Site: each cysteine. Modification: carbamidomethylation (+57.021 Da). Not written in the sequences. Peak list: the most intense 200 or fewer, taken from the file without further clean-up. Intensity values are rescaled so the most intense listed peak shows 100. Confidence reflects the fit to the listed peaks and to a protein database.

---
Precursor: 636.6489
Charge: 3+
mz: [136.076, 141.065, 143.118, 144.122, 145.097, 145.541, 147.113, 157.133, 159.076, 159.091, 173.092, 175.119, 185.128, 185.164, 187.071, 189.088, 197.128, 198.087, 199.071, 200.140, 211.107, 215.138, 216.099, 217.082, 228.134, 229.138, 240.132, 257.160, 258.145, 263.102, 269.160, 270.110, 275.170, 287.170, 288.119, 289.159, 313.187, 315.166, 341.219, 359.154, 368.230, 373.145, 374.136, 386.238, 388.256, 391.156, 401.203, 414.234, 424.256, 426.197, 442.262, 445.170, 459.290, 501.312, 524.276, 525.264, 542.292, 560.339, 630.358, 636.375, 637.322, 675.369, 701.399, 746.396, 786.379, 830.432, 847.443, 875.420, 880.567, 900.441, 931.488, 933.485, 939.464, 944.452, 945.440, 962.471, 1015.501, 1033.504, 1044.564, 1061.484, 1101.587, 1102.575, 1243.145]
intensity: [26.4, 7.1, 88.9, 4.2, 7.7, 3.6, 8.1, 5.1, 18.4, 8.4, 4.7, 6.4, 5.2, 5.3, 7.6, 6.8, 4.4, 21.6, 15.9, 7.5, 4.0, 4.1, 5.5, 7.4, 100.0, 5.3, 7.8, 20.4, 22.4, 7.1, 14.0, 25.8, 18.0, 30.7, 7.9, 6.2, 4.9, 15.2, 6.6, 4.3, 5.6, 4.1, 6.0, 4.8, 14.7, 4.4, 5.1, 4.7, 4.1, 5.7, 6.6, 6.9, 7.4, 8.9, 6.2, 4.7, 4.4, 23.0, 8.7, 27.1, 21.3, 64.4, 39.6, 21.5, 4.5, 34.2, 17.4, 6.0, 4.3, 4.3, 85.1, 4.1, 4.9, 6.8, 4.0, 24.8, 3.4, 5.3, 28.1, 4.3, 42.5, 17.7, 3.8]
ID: GTGVVQFDAADTADTAIQK, probability 99%
Modified residues: none; Precursor error: -1.2 ppm; Matched intensity: 41%; Backbone bonds with an ion: 15 of 18; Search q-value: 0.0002; Order not shown by the fragments: G1-T2, F7-A9
Interpreted peaks:
b2-H2O 141.07
y1 147.11
b2 159.08
b3-H2O 198.09
b3 216.10
y2-H2O 257.16
y2-NH3 258.15
internal ADT-H2O 270.11
y2 275.17
a4 287.17
internal ADT 288.12
internal AIQ 313.19
b4 315.17
internal AADT 359.15
a5 386.24
y3 388.26
internal DTAI 401.20
b5 414.23
y4-NH3 442.26
y4 459.29
b6-H2O 524.28
b6-NH3 525.26
b6 542.29
y5 560.34
y6 675.37
y7 746.40
b8-H2O 786.38
y8-NH3 830.43
y8 847.44
b9 875.42
y9-H2O 944.45
y9-NH3 945.44
y9 962.47
y10-H2O 1015.50
y10 1033.50
b11 1061.48

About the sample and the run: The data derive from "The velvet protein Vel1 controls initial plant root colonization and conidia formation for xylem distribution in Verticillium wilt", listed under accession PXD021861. The sample under study is from Verticillium dahliae JR2. Conditions of this sample: strain: JR2; material: mycelium; medium: potato dextrose medium; time: 72 h growth; extract: GFP-Trap affinity pull-down. Proteins were digested with trypsin. Tandem mass spectra were obtained on Q Exactive HF. Charge deconvolution was applied to those fragments whose charge was readable.